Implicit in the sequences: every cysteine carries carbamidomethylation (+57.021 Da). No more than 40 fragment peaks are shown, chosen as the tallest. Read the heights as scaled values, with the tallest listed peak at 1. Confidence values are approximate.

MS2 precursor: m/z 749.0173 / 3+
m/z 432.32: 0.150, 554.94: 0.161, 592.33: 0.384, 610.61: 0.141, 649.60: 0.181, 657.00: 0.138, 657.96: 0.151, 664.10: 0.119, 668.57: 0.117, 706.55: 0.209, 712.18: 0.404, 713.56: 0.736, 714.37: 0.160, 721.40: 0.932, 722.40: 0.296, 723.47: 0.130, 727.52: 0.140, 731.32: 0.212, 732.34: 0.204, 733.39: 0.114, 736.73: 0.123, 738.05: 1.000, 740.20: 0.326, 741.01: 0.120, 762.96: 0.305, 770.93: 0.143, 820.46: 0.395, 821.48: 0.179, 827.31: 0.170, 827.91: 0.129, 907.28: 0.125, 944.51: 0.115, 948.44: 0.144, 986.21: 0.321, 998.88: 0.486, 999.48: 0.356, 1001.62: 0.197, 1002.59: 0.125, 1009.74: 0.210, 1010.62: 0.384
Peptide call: ILAVHPEDFDCQVECGVTR (90%)
Modifications: only the fixed ones
Formula: C95H149N27O32S2
Mass error: -0.1 ppm
Intensity explained: 39%
Cleavages seen: 6 of 18
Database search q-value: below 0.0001
Measured neutral mass: 2244.030 Da
Order not shown by the fragments: I1-D10, G16-R19
Fragment annotation:
* 432.32 = y4
* 554.94 = y9²⁺
* 592.33 = y5
* 649.60 = b11²⁺
* 713.56 = b12²⁺
* 721.40 = y6
* 722.40 = y6+i
* 762.96 = b13²⁺
* 820.46 = y7
* 821.48 = y7+i
* 827.31 = b14²⁺
* 948.44 = y8

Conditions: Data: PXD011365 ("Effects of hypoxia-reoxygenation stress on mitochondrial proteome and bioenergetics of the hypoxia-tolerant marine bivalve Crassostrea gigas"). The sample originates from Magallana gigas. Conditions of this sample: material: gill mitochondria; extract: phosphoprotein-enriched mitochondrial proteins. The sample was digested using trypsin. Fragments were measured at unit resolution, so match them within 0.5 m/z.